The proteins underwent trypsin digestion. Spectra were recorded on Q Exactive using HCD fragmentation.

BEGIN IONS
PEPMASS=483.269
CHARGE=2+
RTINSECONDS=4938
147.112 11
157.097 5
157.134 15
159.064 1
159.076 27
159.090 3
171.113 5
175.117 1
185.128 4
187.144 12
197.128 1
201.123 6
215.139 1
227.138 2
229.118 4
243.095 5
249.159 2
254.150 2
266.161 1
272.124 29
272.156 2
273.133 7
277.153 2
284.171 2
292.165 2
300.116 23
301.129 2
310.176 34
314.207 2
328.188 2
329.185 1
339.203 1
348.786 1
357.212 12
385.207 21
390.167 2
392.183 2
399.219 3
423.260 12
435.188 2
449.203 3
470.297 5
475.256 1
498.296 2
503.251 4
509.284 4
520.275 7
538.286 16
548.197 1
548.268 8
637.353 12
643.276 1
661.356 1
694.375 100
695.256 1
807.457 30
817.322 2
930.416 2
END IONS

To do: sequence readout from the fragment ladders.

The 2+ precursor ion, m/z 483.269, has neutral mass 964.523 Da.

The y series is read from the C-terminus and starts from water plus a proton (19.018):
y1 147.112: +128.094 = K
y2 310.176: +163.064 = Y
y3 423.260: +113.084 = L/I
y4 538.286: +115.026 = D
y5 637.353: +99.067 = V
y6 694.375: +57.022 = G
y7 807.457: +113.082 = L/I
Subtracting the last y ion from MH+: 158.07 = a gap that may be A + S, or G + T (this step gives no order)

Take a proton (1.007) as the start and read the b series from the N-terminus:
b2 159.076: +158.069 = a gap that may be A + S, or G + T (this step gives no order)
b4 329.185: +170.109 = a gap that may be A + V, or G + L/I (this step gives no order)

Partial sequence: [158.069]LGVDLYK. L stands for leucine or isoleucine, which have the same mass.

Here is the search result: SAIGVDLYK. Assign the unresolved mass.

- SA: calculated 158.069, observed 158.069
Whole peptide: calculated 964.523 Da, measured 964.523.

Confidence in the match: confident
Matched peaks:
147.112,y1
157.097,internal-GV
157.134,internal-AI-28
159.076,b2
171.113,internal-IG
185.128,internal-AI
201.123,internal-DL-28
229.118,internal-DL
249.159,internal-LY-28
254.150,b3-18
272.124,internal-GVD
277.153,internal-LY
292.165,y2-18
310.176,y2
328.188,internal-VDL
329.185,b4
385.207,internal-IGVD
392.183,internal-DLY
423.260,y3
520.275,y4-18
538.286,y4
637.353,y5
694.375,y6
807.457,y7